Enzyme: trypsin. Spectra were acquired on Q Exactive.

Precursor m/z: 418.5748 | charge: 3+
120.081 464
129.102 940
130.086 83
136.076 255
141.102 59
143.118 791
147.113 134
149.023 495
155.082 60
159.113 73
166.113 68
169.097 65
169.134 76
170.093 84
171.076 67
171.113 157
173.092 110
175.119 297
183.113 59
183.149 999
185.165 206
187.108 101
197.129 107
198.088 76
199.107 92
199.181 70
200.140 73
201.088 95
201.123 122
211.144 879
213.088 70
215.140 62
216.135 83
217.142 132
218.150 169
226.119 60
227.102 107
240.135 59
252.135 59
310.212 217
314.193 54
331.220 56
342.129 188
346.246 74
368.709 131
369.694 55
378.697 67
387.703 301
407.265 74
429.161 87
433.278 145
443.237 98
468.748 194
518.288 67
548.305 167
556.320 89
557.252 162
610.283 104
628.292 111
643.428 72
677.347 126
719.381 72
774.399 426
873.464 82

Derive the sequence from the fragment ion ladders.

Precursor record: m/z 418.5748 | charge 3+ | neutral mass 1252.703 Da.

y series, reading in from the C-terminus, initial value water plus a proton (19.018):
y1 147.113: +128.095 = K
y2 218.150: +71.037 = A
y3 346.246: +128.096 = K
y4 433.278: +87.032 = S
y5 548.305: +115.027 = D
y6 677.347: +129.042 = E
y7 774.399: +97.052 = P
y8 873.464: +99.065 = V
Last y ion to MH+: 380.25 = a stretch that the mass alone does not identify

Partial sequence: [gap 380.25]VPEDSKAK.

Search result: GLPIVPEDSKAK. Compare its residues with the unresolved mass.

380.25 Da is GLPI, whose residues add up to 380.242.
Calculated mass 1252.703 Da; observed 1252.703 Da.

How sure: near certain, 99%
Annotated peaks:
147.113: y1 +K
218.150: y2 +A
346.246: y3 +K
433.278: y4 +S
217.142: y4(2+)
548.305: y5 +D
677.347: y6 +E
774.399: y7 +P
387.703: y7(2+)
873.464: y8 +V
171.113: b2 +GL
129.102: y1-H2O
130.086: y1-NH3
200.140: y2-H2O
201.123: y2-NH3
378.697: y7-H2O(2+)
143.118: a2
310.212: internal PIV
342.129: internal PED
407.265: internal PIVP
429.161: internal PEDS
628.292: internal PEDSKA